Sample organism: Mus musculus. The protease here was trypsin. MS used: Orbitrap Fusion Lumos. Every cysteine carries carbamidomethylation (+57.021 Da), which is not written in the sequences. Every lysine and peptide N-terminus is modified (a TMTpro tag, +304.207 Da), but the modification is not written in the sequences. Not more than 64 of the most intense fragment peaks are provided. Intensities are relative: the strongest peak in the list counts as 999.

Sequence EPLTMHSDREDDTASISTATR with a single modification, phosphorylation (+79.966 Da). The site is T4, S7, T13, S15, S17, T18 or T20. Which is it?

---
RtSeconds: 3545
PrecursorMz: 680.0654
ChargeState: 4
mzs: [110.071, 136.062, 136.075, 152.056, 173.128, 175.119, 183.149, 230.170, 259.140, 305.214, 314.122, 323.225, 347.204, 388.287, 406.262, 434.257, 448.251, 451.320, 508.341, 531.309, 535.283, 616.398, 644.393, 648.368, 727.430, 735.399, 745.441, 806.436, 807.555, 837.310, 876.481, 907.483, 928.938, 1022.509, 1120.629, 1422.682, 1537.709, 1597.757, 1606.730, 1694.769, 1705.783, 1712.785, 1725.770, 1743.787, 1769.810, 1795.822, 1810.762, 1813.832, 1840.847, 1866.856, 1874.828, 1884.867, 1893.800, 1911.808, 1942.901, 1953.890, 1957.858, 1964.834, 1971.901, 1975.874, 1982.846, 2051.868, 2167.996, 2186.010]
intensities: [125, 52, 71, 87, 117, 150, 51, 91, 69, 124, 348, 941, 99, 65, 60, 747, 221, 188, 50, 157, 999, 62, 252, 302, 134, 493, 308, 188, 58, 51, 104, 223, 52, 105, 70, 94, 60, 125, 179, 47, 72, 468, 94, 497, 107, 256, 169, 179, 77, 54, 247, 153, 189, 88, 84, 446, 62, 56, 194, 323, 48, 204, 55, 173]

Putting the modification on S7 matches b(4) at 745.441 and b(5) at 876.481; putting it on T4 does not. Localization to S7 is in line with y(9) at 907.483, y(10) at 1022.509 and b(12) at 1810.762; localization to T13 is not. With the modification on S7 there is a fit to y(7) at 735.399, y(8) at 806.436 and y(9) at 907.483; with it on S15 there is not. The answer is S7, corresponding to EPLTMHS(ph)DREDDTASISTATR.

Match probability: 99%
Identified fragments: 535.283 = y(5), 434.257 = b(1), 1743.787 = y(16)-H3PO4, 735.399 = y(7), 1712.785 = b(12)-H3PO4, 1975.874 = y(18)-H3PO4, 745.441 = b(4), 648.368 = y(6), 644.393 = b(3), 1874.828 = y(17)-H3PO4, 907.483 = y(9), 448.251 = y(4), 2051.868 = b(15)-H2O, 1971.901 = b(15)-H3PO4, 1893.800 = b(13)-H2O, 806.436 = y(8), 1813.832 = b(13)-H3PO4, 1606.730 = y(15)-H3PO4, 2186.010 = y(20)-H3PO4, 1810.762 = b(12), 531.309 = b(2), 1884.867 = b(14)-H3PO4, 175.119 = y(1), 727.430 = b(4)-H2O, 110.071 = imm. H, 1597.757 = b(11)-H3PO4, 305.214 = intact tag, 1022.509 = y(10), 876.481 = b(5), 347.204 = y(3), 1422.682 = y(13), 1911.808 = b(13), 259.140 = y(2)-NH3, 616.398 = a(3), 406.262 = a(1), 1537.709 = y(14), 1964.834 = b(14)-H2O, 1982.846 = b(14)